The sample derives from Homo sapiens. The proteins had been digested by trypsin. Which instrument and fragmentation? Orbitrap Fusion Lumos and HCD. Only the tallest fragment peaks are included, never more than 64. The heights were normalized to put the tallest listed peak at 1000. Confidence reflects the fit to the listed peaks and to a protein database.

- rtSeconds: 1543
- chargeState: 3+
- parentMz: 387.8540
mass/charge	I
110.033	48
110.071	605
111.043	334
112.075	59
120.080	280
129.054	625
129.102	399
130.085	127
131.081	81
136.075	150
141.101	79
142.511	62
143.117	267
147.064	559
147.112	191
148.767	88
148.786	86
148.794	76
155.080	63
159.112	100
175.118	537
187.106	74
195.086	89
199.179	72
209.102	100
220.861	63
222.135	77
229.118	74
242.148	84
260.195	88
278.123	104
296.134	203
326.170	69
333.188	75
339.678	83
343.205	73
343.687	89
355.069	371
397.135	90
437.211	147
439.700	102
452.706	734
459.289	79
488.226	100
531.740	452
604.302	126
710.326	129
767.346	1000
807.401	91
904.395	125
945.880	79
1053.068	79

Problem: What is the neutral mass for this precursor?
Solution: 1160.540 Da, the result of (m/z minus 1.00728) times 3.

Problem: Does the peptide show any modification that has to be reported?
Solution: Yes, the peptide carries carbamidomethylation on C6.

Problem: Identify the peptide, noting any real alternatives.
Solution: VSAHGC(+57.02)LFDR
Estimated confidence: 0.99

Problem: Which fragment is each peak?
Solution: 767.346 (y6), 452.706 (y7²⁺), 110.071 (immonium H), 175.118 (y1), 531.740 (y9²⁺), 120.080 (immonium F), 296.134 (internal SAH), 437.211 (y3), 710.326 (y5), 278.123 (internal SAH-H2O), 488.226 (y8²⁺), 159.112 (a2), 209.102 (internal AH), 195.086 (internal HG), 187.106 (b2)